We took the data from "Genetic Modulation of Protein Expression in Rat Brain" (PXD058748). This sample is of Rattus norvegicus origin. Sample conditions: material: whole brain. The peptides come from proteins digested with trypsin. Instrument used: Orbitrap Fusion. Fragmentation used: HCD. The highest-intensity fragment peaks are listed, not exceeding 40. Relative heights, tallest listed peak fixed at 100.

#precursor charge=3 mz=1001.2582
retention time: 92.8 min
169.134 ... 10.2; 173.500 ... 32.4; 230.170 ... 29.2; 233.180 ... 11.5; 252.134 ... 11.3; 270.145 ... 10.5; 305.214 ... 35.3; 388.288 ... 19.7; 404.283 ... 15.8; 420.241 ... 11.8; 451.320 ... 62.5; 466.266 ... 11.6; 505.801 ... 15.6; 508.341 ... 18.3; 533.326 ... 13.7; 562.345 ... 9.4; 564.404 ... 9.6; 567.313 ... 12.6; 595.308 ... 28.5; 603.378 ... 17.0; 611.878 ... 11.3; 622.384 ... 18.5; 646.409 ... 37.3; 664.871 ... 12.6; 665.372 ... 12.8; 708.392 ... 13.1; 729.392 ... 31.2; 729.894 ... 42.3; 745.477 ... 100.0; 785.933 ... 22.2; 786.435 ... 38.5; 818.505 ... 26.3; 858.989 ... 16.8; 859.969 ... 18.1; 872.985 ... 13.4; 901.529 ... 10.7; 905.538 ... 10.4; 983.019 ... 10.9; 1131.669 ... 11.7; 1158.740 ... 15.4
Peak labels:
- 451.320: y1
- 564.404: y2
- 1158.740: y8
- 505.801: b7++
- 611.878: b9++
- 872.985: b14++
- 305.214: tag ion
Call: [TMTpro]-SGLTPLHLVAQEGHVPVADVLIK[TMTpro]
Reliability: strong, 90%
Other possibilities: none close
Formula: C125[13C]14H231N31[15N]4O37; Monoisotopic mass: 3000.7621 Da; Error: -3.1 ppm; Share of listed intensity explained: 19%; Bond coverage: 6 of 22; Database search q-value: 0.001; Protein: Ankyrin 1 (Ank1, A0A8I5ZJ94); Organism: Rattus norvegicus; Observed mass: 3000.753 Da; Order taken from the database: S1-H7, L8-V9, A10-H14, P16-L21